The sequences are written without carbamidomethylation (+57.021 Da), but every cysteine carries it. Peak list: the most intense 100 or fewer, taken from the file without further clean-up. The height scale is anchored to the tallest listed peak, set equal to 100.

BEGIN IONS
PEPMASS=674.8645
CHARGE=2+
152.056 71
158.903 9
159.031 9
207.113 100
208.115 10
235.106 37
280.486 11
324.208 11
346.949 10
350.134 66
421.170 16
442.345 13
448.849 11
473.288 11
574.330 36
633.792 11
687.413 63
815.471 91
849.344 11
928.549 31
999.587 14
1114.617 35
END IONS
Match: SFDALQLTQLGR - 0.99
Elemental formula: C59H97N17O19
Calculated mass: 1347.7147 Da
Precursor error: -0.2 ppm
Backbone bonds with an ion: 6 of 11
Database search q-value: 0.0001
Protein's organism: Caenorhabditis elegans
Residues whose order the peaks leave open: S1-F2, T8-R12
Peak labels: 574.330 y5; 687.413 y6 +L; 815.471 y7 +Q; 928.549 y8 +L; 999.587 y9 +A; 1114.617 y10 +D; 235.106 b2 +SF; 350.134 b3 +D; 421.170 b4 +A; 207.113 a2; 208.115 a2 isotope

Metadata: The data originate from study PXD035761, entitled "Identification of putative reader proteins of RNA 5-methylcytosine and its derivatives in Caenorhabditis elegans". Sample source (organism): Caenorhabditis elegans. Experimental condition: material: whole worm lysate, RNA bait pulldown; time: gravid adult; medium: NGM plates with E. coli HB101. Proteins were digested with trypsin. The spectra were recorded on Q Exactive. Charge deconvolution was applied to those fragments whose charge was readable.